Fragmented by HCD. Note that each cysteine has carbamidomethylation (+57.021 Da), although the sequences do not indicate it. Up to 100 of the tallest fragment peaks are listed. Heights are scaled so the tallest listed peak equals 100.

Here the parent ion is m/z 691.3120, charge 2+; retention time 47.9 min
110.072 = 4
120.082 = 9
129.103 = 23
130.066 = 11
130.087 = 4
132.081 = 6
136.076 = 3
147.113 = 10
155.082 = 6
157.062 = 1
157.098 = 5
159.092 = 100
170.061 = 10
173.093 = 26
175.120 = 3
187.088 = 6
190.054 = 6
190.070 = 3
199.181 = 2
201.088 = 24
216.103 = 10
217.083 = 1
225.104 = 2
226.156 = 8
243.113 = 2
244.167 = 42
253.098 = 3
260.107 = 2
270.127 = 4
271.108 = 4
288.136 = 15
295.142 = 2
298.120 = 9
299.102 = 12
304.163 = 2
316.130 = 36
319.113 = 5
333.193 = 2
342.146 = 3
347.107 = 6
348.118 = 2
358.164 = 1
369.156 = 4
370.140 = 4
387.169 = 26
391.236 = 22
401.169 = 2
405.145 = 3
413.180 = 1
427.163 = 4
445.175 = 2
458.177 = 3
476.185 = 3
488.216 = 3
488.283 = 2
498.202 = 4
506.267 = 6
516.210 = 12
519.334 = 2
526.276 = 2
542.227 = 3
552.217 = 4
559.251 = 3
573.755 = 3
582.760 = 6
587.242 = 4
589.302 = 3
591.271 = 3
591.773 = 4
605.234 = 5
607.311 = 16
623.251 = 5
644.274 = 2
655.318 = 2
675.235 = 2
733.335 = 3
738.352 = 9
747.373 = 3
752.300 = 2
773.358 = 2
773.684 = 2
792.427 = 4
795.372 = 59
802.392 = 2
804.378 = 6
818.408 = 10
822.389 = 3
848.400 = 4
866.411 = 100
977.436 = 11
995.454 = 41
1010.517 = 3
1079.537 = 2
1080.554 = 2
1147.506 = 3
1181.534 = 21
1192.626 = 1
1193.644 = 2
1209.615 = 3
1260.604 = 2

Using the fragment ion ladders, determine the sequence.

Since the precursor at m/z 691.3120 has charge 2+, its neutral mass is 1380.609 Da.

From the C-terminus, the y series, with water plus one proton (19.018) as its origin:
y1 147.113: +128.095 = K
y2 244.167: +97.054 = P
y3 391.236: +147.069 = F
y4 506.267: +115.031 = D
y5 607.311: +101.044 = T
y6 738.352: +131.041 = M
y7 795.372: +57.020 = G
y8 866.411: +71.039 = A
y9 995.454: +129.043 = E
y10 1181.534: +186.080 = W
Intact peptide (MH+) less the final y ion: 200.08 = a gap consistent with A + E

b ladder, read from the N-terminal end, beginning with a proton (1.007):
b2 201.088: +200.081 = a gap consistent with A + E
b3 387.169: +186.081 = W
b4 516.210: +129.041 = E
b 644.274: +128.064 = a gap consistent with Q, or A + G

Partial sequence: <200.081>WEAGMTDFPK.

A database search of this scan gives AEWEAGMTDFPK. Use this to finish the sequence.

Gap 200.081 -> AE (200.080)
The peptide's calculated mass is 1380.602 Da.

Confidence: 99%
Identified fragments:
120.082 → imm. F
129.103 → y1-H2O
130.087 → y1-NH3
147.113 → y1
159.092 → imm. W
173.093 → a2
201.088 → b2
217.083 → internal-TD
226.156 → y2-H2O
244.167 → y2
260.107 → internal-AGM
288.136 → internal-EW-CO
298.120 → internal-EW-H2O
316.130 → internal-EW
369.156 → b3-H2O
387.169 → b3
391.236 → y3
405.145 → internal-GMTD
427.163 → internal-EWE-H2O
445.175 → internal-EWE
488.216 → a4
498.202 → b4-H2O
506.267 → y4
516.210 → b4
582.760 → y10-NH3++
589.302 → y5-H2O
591.271 → y10++
591.773 → y10++ isotope
607.311 → y5
644.274 → b6
738.352 → y6
795.372 → y7
848.400 → y8-H2O
866.411 → y8
977.436 → y9-H2O
995.454 → y9
1181.534 → y10